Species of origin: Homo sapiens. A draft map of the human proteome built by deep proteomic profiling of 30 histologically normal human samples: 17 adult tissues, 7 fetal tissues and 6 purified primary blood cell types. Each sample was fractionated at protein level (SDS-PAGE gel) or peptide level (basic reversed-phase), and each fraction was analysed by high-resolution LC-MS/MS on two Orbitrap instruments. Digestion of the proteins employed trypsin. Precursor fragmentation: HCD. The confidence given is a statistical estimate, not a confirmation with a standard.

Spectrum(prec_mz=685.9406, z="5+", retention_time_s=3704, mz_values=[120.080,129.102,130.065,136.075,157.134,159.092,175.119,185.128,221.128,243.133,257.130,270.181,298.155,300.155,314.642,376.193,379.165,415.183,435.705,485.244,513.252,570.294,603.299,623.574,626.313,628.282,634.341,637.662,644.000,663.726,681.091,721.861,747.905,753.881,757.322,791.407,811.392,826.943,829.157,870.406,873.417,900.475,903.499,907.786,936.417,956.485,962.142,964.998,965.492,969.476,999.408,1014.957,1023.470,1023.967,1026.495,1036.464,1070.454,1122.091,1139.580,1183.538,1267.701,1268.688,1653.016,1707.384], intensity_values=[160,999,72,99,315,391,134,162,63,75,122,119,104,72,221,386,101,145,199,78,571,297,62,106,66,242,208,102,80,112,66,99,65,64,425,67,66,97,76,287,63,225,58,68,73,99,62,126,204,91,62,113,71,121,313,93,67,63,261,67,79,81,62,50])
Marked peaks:
- y1, 175.119
- y3, 376.193
- y4, 513.252
- y4++, 257.130
- y5, 628.282
- y5++, 314.642
- y6, 757.322
- y6++, 379.165
- y7, 870.406
- y7++, 435.705
- y8, 969.476
- y8++, 485.244
- y9, 1026.495
- y10, 1139.580
- y10++, 570.294
- y11++, 634.341
- y13++, 747.905
- y15++, 826.943
- y16++, 900.475
- y17++, 964.998
- y19++, 1122.091
- b2, 185.128
- b3, 300.155
- b4, 415.183
- b9, 1036.464
- b10, 1183.538
- b17++, 1023.470
- y17-NH3++, 956.485
- b17-NH3++, 1014.957
- a2, 157.134
- internal IE, 243.133
- internal LGV, 270.181
- F immonium, 120.080
- Y immonium, 136.075
- W immonium, 159.092
- y17++ 13C, 965.492
- b17++ 13C, 1023.967
Suggested sequence: IADDKYNDTFWKEFGTNIKLGVIEDHSNR [99%]
PTMs: none | Backbone bonds with an ion: 20 of 28 | Protein's organism: Homo sapiens | Measured neutral mass: 3424.667 Da | Residues the ladder does not order: I1-A2, K5-T9, W11-K12, G15-T16, S27-N28